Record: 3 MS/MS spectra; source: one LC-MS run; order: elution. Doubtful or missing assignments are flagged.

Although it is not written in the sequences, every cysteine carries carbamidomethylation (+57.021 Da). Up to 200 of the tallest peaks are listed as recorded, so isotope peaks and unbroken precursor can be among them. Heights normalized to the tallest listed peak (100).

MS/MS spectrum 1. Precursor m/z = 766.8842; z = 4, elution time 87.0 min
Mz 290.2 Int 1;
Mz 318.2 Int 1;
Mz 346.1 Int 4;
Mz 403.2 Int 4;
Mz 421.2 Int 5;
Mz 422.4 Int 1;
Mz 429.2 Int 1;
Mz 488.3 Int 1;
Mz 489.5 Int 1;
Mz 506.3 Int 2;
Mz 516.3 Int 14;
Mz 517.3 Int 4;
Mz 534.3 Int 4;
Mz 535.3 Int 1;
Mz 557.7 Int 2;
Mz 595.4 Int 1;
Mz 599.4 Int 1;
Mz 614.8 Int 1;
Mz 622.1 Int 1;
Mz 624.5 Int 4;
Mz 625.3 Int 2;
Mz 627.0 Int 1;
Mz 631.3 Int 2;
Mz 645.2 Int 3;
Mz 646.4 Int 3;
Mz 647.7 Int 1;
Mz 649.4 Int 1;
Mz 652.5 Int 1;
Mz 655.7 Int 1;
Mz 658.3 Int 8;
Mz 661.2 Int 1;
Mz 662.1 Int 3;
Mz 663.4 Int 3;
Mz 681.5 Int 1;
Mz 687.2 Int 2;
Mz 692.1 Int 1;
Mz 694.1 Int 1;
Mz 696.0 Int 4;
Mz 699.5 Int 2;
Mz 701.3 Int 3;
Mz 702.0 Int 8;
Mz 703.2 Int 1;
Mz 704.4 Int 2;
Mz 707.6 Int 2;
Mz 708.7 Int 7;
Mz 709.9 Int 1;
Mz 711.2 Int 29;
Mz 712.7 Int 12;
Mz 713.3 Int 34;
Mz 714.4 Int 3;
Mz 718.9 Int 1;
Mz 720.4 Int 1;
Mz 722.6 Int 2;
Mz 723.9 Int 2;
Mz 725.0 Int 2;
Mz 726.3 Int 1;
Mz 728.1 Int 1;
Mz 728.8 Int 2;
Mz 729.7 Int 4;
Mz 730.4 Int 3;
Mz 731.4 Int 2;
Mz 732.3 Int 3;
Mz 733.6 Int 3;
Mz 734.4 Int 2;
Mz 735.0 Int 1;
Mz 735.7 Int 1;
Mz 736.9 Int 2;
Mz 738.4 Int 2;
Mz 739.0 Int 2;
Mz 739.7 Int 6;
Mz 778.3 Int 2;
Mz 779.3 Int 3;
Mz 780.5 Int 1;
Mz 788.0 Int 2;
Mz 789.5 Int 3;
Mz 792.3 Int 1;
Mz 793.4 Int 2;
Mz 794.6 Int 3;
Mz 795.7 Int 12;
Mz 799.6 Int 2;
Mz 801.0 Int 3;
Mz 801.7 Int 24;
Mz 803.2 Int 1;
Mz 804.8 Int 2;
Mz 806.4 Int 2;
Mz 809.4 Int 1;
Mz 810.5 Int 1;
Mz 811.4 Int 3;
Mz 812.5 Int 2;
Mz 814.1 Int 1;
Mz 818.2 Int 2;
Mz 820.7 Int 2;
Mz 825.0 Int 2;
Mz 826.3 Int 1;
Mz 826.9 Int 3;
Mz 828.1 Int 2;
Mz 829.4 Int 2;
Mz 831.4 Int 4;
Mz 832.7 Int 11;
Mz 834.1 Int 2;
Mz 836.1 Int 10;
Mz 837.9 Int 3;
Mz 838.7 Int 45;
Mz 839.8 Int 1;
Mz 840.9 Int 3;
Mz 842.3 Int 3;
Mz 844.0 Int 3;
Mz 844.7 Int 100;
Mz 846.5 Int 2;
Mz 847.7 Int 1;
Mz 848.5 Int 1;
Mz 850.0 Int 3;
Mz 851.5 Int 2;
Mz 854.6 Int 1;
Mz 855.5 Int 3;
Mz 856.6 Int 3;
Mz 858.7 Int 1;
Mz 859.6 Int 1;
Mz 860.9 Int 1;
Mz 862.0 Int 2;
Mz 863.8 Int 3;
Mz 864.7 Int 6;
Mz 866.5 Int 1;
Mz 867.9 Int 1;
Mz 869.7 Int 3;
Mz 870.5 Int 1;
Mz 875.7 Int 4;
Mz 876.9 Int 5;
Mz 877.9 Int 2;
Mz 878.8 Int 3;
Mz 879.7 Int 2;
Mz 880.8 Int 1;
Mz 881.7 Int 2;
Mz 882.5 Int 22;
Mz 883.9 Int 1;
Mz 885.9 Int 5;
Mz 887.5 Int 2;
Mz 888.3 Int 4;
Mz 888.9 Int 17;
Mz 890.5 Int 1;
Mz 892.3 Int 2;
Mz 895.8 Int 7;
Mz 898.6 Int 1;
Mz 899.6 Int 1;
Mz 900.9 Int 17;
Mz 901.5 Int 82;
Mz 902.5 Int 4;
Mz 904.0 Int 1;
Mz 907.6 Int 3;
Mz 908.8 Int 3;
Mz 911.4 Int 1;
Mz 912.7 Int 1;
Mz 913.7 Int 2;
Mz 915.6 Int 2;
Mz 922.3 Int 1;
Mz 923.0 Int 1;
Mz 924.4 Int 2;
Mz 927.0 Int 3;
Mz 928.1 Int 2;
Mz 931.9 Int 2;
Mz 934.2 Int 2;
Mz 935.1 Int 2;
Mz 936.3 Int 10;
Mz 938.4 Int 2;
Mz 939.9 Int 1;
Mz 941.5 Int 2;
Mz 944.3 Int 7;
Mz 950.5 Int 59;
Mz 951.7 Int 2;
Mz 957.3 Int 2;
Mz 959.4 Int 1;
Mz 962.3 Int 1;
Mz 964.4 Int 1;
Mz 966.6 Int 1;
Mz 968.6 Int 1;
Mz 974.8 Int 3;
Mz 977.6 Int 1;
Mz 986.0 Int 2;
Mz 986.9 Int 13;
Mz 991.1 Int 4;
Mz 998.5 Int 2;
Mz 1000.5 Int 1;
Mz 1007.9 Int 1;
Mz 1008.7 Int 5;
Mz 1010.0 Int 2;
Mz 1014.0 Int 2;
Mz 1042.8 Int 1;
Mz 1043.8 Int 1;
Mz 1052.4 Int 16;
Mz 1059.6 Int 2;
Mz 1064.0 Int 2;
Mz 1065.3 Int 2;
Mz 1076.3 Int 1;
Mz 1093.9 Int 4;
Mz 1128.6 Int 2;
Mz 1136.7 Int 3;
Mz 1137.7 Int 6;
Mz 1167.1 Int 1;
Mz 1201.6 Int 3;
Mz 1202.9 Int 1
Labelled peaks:
m/z 516.3: y5
m/z 730.4: y7 +VD
m/z 836.1: y16++
m/z 936.3: y18++ +TV
m/z 986.9: y19++ +T
m/z 658.3: y19+++
m/z 1052.4: y20++ +M
m/z 702.0: y20+++
m/z 844.7: y24+++
m/z 882.5: y25+++ +I
m/z 901.5: y26+++ +G
m/z 950.5: y27+++ +F
m/z 421.2: b4
m/z 534.3: b5 +I
m/z 838.7: y24-H2O+++
m/z 801.7: y23+++ or b15++
m/z 517.3: y5 13C
m/z 535.3: b5 13C
m/z 731.4: y7 13C
Sequences that fit:
#1 DTFGIEEGLMTTVHATTATQ(deam)KTVDGPSKK (confidence 85%)
#2 another sequence or form (confidence 15%)
Bond coverage: 10 of 28

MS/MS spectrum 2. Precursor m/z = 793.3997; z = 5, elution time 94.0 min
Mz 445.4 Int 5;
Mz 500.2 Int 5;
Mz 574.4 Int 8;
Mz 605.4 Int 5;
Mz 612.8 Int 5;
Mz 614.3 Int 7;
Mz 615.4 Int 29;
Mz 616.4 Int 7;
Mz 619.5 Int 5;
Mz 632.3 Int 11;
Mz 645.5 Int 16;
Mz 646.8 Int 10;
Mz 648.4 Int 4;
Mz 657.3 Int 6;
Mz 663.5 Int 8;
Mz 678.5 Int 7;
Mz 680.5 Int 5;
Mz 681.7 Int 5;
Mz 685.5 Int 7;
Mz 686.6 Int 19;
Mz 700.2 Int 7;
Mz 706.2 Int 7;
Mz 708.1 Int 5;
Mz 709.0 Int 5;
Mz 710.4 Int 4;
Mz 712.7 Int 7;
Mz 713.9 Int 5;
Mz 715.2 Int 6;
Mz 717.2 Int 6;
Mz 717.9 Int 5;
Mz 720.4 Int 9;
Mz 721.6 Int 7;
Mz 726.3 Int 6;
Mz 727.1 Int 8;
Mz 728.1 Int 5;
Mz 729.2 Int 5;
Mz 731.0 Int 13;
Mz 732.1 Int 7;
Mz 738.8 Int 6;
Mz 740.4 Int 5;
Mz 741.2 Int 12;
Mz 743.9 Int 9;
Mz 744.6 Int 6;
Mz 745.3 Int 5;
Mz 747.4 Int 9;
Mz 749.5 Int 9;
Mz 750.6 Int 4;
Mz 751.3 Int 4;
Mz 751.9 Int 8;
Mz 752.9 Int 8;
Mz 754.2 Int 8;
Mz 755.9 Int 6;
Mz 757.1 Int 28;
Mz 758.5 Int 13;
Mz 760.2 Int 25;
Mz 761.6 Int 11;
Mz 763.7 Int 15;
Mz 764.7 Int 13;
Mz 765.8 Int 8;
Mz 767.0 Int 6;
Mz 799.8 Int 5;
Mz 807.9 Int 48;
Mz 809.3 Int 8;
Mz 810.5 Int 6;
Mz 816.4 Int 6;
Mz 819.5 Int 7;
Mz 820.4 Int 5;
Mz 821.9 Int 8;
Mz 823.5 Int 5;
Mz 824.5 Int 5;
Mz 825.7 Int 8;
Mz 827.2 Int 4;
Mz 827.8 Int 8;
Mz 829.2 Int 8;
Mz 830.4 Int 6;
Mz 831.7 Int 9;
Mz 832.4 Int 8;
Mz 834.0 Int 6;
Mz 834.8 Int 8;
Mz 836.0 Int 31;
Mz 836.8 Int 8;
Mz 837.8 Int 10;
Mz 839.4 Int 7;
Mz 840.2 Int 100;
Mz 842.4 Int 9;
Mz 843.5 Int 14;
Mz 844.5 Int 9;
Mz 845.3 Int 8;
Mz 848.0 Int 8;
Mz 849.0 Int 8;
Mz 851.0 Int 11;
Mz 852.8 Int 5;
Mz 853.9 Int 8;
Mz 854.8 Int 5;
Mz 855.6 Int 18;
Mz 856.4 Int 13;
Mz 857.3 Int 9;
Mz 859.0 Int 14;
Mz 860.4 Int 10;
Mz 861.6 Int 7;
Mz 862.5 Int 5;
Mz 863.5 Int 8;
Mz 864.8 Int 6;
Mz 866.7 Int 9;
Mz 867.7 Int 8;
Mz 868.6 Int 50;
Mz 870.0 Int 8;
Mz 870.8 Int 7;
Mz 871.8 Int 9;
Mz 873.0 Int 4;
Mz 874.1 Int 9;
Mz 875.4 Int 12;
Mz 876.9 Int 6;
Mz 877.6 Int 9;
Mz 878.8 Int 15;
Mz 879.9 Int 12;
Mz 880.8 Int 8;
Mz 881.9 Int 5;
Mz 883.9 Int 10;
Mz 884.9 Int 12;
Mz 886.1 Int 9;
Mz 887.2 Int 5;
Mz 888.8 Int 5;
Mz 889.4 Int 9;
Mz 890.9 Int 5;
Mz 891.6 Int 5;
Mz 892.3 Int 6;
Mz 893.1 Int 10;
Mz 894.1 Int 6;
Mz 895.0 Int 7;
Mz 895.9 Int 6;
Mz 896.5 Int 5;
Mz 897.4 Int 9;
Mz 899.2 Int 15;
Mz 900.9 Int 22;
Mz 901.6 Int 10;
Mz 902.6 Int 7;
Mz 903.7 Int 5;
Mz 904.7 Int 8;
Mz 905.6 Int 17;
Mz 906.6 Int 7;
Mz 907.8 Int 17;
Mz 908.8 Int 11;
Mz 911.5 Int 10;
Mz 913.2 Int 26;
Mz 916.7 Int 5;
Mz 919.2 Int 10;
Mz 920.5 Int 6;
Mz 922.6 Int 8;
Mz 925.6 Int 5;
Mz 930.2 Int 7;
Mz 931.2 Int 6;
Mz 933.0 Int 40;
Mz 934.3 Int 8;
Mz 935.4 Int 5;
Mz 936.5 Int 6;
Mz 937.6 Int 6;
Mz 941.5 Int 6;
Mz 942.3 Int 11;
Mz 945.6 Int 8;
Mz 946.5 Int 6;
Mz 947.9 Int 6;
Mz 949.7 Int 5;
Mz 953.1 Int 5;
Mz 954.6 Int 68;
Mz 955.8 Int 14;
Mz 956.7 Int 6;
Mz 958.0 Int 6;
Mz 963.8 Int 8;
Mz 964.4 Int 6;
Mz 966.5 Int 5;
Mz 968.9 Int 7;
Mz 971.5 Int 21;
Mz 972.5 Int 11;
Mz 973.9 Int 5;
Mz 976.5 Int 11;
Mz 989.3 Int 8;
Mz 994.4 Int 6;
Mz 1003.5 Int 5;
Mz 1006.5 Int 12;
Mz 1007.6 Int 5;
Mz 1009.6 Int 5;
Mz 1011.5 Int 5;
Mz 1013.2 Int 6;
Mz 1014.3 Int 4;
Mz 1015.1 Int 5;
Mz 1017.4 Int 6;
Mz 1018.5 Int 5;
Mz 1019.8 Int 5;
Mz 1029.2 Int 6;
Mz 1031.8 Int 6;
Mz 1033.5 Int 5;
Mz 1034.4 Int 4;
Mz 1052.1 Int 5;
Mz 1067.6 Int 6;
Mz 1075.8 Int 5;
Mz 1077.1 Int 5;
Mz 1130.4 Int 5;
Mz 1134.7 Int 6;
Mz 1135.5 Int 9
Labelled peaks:
m/z 645.5: y6
m/z 758.5: y7 +L
m/z 905.6: y8 +F
m/z 1006.5: y9 +T
m/z 632.3: b6
m/z 745.3: b7 +L
m/z 954.6: b17++
m/z 906.6: y8 13C
m/z 1007.6: y9 13C
Sequences that fit:
#1 DAKN(deam)DSLQRVYGISFPDNKQMQEYKTFLAEAAKR (confidence 40%)
#2 DAKNDSLQRVYGISFPDN(deam)KQMQEYKTFLAEAAKR (confidence 20%)
#3 DAKNDSLQRVYGISFPDNKQ(deam)MQEYKTFLAEAAKR (confidence 10%)
#4 DAKNDSLQ(deam)RVYGISFPDNKQMQEYKTFLAEAAKR (confidence 10%)
#5 another sequence or form (confidence 20%)
Too few site-determining ions to place the modification firmly.

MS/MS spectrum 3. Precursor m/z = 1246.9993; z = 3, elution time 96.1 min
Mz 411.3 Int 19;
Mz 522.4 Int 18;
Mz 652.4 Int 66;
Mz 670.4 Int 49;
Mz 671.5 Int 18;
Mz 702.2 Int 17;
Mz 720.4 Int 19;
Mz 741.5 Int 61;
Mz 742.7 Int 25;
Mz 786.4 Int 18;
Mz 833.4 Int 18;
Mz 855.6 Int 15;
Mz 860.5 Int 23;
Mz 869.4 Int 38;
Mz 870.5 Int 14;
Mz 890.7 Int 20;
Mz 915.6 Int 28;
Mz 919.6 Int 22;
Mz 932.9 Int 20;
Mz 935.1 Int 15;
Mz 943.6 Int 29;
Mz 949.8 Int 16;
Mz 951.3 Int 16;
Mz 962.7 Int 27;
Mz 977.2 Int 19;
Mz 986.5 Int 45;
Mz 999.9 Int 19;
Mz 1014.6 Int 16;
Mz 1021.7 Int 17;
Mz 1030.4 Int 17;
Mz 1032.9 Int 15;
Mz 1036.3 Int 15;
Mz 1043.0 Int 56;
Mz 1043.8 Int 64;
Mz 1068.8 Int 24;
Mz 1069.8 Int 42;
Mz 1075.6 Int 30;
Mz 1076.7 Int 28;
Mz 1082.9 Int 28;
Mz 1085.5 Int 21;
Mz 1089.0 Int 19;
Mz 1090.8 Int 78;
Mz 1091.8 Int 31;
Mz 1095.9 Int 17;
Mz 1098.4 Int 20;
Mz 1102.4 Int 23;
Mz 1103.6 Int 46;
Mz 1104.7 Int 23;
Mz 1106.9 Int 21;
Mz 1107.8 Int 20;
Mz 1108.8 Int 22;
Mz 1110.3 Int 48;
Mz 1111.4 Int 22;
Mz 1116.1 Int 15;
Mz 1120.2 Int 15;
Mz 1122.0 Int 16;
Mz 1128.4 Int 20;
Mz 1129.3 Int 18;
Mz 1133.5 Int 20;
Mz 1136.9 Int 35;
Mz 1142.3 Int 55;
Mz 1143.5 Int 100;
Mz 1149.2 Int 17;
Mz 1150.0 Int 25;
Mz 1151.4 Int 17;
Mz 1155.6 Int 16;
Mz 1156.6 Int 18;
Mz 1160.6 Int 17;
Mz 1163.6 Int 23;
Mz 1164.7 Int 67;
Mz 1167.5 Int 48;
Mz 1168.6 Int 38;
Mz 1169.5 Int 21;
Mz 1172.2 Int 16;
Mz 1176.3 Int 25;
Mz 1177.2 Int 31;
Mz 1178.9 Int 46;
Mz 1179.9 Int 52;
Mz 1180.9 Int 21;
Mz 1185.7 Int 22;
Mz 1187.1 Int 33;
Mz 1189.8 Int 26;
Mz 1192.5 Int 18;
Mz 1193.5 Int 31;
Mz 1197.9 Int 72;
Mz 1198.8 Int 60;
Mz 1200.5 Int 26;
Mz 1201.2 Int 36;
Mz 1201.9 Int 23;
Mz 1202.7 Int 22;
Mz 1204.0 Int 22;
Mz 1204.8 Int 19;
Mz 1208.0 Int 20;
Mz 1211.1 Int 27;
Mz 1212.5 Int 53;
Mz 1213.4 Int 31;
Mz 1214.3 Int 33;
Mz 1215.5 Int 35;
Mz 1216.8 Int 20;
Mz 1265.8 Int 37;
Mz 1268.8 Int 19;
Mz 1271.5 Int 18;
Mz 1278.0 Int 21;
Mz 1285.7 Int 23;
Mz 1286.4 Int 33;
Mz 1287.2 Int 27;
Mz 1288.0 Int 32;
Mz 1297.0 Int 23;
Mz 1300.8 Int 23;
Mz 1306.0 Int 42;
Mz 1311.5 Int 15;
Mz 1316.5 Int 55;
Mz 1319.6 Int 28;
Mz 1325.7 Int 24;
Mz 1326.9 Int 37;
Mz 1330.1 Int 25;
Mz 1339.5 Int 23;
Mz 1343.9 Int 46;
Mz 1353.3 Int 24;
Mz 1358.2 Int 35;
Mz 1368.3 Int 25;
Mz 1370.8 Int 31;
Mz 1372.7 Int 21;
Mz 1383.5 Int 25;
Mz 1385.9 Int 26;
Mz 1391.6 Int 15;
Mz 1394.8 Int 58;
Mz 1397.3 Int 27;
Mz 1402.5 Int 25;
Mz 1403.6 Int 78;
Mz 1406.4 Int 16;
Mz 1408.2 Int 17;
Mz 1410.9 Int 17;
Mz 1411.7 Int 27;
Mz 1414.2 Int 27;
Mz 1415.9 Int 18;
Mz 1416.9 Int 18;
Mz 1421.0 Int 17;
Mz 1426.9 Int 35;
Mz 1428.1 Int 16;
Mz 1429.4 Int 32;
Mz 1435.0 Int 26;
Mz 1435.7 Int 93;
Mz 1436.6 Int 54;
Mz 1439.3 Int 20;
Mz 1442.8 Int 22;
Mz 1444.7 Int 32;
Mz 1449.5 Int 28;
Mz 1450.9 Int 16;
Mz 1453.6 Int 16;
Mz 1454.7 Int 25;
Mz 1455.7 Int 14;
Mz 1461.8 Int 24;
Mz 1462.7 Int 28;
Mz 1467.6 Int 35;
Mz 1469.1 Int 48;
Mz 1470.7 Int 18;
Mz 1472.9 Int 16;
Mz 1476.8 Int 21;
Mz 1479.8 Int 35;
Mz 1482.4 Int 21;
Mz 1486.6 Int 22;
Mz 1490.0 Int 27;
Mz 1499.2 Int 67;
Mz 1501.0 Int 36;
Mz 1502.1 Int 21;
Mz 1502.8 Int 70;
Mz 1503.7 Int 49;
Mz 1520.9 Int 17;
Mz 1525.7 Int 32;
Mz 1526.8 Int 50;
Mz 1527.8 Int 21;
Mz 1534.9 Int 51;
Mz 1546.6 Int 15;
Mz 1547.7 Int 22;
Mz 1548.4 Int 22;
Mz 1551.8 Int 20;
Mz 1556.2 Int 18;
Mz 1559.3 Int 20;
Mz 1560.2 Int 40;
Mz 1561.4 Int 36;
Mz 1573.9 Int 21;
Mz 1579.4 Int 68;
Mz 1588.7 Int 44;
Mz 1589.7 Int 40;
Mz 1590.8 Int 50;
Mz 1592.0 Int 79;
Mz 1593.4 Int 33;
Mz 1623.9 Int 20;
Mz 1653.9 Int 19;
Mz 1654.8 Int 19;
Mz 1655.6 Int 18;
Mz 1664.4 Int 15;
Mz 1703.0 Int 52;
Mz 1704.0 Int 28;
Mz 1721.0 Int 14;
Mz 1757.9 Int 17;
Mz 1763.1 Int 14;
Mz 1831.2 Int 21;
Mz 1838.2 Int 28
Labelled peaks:
m/z 1167.5: y11
m/z 1383.5: y13 +SE
m/z 1454.7: y14 +A
m/z 1525.7: y15 +A
m/z 1653.9: y16 +K
m/z 919.6: y18++ +AI
m/z 1075.6: y21++ +IKA
m/z 1435.7: y27++
m/z 1499.2: y28++ +K
m/z 1534.9: y29++ +A
m/z 670.4: b6
m/z 741.5: b7 +A
m/z 869.4: b8 +K
m/z 1588.7: b14
m/z 915.6: b16++ +IK
m/z 986.5: b18++ +AA
m/z 1043.0: b19++ +I
m/z 1286.4: b24++
m/z 1501.0: b28++
m/z 1090.8: b31+++ +GVL
m/z 1197.9: y23++ or b34+++
m/z 671.5: b6 13C
m/z 870.5: b8 13C
m/z 1168.6: y11 13C
m/z 1455.7: y14 13C
m/z 1589.7: b14 13C
m/z 1654.8: y16 13C
Sequences that fit:
#1 DLTVKLAKPTNYEDIKAAIKAASEGPM(ox)KGVLGYTE as its M+1 isotope (confidence 98%)
Bond coverage: 14 of 34

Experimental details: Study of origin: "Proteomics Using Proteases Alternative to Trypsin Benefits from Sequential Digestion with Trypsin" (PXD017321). Taxon: Schizosaccharomyces pombe OY26. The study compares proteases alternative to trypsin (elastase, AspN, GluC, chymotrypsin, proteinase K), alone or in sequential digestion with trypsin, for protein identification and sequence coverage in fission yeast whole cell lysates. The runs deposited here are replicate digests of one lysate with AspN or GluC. The sample: strain: oy26; material: whole cell lysate; extract: in-gel digest with AspN. Protein cleavage by Asp-N. MS instrument: LTQ Orbitrap Elite | fragmentation: CID. Fragment tolerance: 0.5 m/z.